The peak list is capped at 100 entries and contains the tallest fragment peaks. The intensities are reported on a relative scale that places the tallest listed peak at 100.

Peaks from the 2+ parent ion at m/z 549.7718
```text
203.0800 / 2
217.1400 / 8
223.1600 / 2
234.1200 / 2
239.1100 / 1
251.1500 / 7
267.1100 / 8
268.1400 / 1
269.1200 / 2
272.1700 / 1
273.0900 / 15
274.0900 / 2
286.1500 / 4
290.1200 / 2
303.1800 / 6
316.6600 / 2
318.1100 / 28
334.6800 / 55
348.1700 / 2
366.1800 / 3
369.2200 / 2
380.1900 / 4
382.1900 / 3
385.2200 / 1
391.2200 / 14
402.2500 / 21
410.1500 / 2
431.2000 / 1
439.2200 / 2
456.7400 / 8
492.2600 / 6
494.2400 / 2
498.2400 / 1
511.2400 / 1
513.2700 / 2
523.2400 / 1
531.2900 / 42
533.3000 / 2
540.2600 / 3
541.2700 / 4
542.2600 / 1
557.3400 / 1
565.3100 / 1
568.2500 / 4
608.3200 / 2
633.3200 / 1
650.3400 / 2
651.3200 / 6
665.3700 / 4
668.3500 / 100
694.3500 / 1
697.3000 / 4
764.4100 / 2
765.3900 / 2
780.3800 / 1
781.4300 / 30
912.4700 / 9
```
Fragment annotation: 303.1800 [y2 +QR] | 402.2500 [y3 +V] | 531.2900 [y4 +E] | 668.3500 [y5 +H] | 334.6800 [y5²⁺] | 781.4300 [y6 +I] | 391.2200 [y6²⁺] | 912.4700 [y7 +M] | 456.7400 [y7²⁺] | 492.2600 [y8²⁺ +A] | 318.1100 [b3 +DAM] | 431.2000 [b4 +I] | 568.2500 [b5 +H] | 697.3000 [b6 +E] | 286.1500 [y2-NH3] | 385.2200 [y3-NH3] | 513.2700 [y4-H2O] | 650.3400 [y5-H2O] | 651.3200 [y5-NH3] | 764.4100 [y6-NH3] | 290.1200 [a3] | 540.2600 [a5] | 251.1500 [internal-IH] | 267.1100 [internal-HE] | 348.1700 [internal-HEV-H2O] | 366.1800 [internal-HEV] | 382.1900 [internal-MIH] | 494.2400 [internal-HEVQ]
Shortlist:
1) DAMIHEVQR - 99%
Modifications: none; Elemental formula: C45H75N15O15S; Share of listed intensity explained: 84%; Bond coverage: 7 of 8; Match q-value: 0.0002; Cleavage: one end was not made by the enzyme; Order taken from the database: Q8-R9

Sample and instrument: Biological source: Rattus norvegicus. The digesting enzyme was trypsin. Spectrometer: Q Exactive HF-X.